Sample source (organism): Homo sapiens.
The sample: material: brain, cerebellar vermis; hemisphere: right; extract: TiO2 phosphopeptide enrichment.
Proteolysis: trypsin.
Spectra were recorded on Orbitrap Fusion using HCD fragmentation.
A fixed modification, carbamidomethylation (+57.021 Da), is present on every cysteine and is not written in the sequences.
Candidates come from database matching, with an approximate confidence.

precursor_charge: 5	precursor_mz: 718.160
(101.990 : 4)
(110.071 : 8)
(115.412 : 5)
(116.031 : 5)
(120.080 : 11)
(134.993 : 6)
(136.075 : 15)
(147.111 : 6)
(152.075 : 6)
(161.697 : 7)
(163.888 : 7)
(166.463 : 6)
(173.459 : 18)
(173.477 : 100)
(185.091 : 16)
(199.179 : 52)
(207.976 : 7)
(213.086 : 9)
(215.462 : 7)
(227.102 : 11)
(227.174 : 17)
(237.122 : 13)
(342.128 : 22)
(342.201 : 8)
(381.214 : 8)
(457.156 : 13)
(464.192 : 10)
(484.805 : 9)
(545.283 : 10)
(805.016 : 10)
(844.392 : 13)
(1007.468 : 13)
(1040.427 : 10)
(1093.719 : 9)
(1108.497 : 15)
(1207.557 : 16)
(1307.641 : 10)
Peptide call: LLDPEDISVDHPDEKSIITYVVTYYHYFSK
Confidence in the match: 90%
Next best: none in contention
Modified residues: none; Intensity explained: 44%; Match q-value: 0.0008; Species: Homo sapiens; Measured neutral mass: 3585.764 Da; Order not fixed by the main ion series: P4-V21, Y25-Y27, F28-S29
Ion assignments: a2 199.179, internal-DPE 342.128, b2 227.174, y9 1207.557, y8 1108.497, immonium Y 136.075, y6 844.392, internal-DPED 457.156, y7 1007.468, immonium F 120.080, internal-YYH 464.192, immonium H 110.071, b3 342.201, y3 381.214, y1 147.111